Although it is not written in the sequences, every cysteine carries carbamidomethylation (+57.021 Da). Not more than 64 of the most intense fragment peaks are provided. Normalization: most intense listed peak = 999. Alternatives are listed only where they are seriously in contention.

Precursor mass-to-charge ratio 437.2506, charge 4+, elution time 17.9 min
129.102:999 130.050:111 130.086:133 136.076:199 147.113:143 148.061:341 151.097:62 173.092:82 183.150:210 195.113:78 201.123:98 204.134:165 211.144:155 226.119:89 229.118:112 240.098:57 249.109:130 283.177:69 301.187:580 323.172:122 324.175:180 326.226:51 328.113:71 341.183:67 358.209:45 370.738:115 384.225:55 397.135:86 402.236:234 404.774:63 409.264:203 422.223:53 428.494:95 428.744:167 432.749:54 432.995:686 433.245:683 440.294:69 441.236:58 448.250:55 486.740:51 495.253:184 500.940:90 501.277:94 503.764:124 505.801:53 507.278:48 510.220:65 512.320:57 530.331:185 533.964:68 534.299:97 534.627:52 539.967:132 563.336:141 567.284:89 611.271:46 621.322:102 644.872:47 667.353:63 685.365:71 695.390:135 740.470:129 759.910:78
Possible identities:
* KVETYKEQPLKTPGK, 0.99
PTMs: none
Elemental formula: C79H132N20O24
Precursor error: +0.5 ppm
Bond coverage: 11 of 14
Protein's organism: Homo sapiens
Neutral mass: 1744.973 Da
Peak assignments:
129.102  y1-H2O
130.086  y1-NH3
136.076  immonium Y
147.113  y1
151.097  y3²⁺
201.123  int(VE-CO)
204.134  y2
211.144  b2-NH3
226.119  int(QP)
229.118  int(VE)
283.177  y3-H2O
301.187  y3
370.738  y7²⁺
384.225  y4-H2O
402.236  y4
432.749  prec-H2O⁴⁺
432.995  prec-NH3⁴⁺
433.245  prec-NH3⁴⁺+i
441.236  b4-NH3
495.253  b8-NH3²⁺
503.764  b8²⁺
512.320  y5-H2O
530.331  y5
533.964  b14³⁺
534.299  b14³⁺+i
539.967  y14³⁺
563.336  y10²⁺
621.322  b5
644.872  y11²⁺
695.390  y12²⁺
740.470  y7
759.910  y13²⁺

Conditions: The sample material stems from Homo sapiens. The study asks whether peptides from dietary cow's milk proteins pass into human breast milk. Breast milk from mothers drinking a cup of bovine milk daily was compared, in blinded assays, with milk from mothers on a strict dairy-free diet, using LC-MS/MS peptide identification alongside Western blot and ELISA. Note that fragmentation was by HCD.